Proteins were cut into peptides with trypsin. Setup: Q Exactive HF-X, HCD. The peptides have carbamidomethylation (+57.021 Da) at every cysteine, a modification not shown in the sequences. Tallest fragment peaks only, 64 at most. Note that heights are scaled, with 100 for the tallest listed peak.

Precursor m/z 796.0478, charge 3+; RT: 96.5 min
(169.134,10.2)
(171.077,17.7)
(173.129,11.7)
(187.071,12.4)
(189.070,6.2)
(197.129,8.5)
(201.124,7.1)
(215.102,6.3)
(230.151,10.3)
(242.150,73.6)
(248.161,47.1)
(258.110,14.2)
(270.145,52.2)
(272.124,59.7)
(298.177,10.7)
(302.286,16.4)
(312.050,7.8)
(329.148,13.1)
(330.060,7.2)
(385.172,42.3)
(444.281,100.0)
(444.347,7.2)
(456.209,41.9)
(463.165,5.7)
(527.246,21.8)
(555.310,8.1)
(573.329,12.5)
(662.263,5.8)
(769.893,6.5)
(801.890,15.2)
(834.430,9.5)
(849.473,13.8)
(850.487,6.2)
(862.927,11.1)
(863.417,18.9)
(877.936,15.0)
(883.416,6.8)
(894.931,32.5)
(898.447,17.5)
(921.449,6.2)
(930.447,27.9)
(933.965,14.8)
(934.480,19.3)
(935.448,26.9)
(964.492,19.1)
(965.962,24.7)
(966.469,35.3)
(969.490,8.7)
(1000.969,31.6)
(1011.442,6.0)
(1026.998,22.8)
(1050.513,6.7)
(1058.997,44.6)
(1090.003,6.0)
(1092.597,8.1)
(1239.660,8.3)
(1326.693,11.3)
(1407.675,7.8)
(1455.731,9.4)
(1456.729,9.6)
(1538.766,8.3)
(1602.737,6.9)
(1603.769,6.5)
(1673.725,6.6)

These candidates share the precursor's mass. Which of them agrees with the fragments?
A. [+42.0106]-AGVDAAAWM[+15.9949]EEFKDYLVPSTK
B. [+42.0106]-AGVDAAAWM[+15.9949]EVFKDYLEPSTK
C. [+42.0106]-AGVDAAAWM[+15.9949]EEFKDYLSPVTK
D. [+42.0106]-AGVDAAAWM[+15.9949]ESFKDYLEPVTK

The peptide is [+42.0106]-AGVDAAAWM[+15.9949]ESFKDYLEPVTK (D).

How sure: 0.99
Assignments: internal PV-CO (169.134); b2 (171.077); internal VT-CO (173.129); internal DA (187.071); internal PV (197.129); internal VT (201.124); internal VD (215.102); y2-H2O (230.151); a3 (242.150); y2 (248.161); internal DAA (258.110); b3 (270.145); internal GVD (272.124); internal PVT (298.177); internal DAAA (329.148); b4 (385.172); y4 (444.281); b5 (456.209); internal WM[+15.9949]E (463.165); b6 (527.246); y5-H2O (555.310); y5 (573.329); y13-CH4SO++ (769.893); y13++ (801.890); y7 (849.473); y14-CH4SO++ (862.927); y14++ (894.931); y15-CH4SO++ (898.447); y15-H2O++ (921.449); y15++ (930.447); y16-CH4SO++ (933.965); y8 (964.492); y16++ (965.962); y16++ isotope (966.469); b18-H2O++ (1011.442); y18-CH4SO++ (1026.998); y18++ (1058.997); y9 (1092.597); y10 (1239.660); y11 (1326.693); y12 (1455.731); y12 isotope (1456.729); y13-CH4SO (1538.766)